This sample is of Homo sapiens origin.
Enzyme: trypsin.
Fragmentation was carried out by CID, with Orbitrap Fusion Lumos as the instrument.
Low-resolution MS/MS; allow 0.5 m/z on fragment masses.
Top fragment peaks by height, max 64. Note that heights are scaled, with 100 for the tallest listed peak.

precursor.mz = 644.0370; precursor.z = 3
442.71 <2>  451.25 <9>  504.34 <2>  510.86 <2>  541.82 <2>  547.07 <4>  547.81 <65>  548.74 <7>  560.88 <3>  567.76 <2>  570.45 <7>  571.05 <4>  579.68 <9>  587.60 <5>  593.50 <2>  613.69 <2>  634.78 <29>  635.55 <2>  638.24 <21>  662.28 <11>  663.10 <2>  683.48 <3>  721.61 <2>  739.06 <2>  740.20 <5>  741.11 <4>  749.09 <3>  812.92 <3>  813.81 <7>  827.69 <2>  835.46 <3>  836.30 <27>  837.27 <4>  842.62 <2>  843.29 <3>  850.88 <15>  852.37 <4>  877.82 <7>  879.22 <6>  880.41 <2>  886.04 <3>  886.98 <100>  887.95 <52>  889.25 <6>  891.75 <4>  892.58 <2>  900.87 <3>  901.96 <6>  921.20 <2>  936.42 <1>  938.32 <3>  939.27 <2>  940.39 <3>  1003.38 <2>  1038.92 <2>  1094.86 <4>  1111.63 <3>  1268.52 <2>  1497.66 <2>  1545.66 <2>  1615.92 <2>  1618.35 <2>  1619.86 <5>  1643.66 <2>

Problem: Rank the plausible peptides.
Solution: (+304.21)-GAQC(+57.02)DK(+304.21)PNK(+304.21)
Estimated probability: 99%

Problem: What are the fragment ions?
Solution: 547.81 is y(4) 2+; 634.78 is b(6) 2+; 836.30 is b(5); 638.24 is parent-H2O 3+; 662.28 is y(3); 451.25 is y(1); 837.27 is b(5) isotope; 683.48 is b(7) 2+; 663.10 is y(3) isotope; 1268.52 is b(6)

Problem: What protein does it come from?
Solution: NADH dehydrogenase [ubiquinone] 1 alpha subcomplex subunit 8 (NDUFA8, P51970), residues 33 to 41.

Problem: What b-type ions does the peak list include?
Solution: b5, b6 and b7.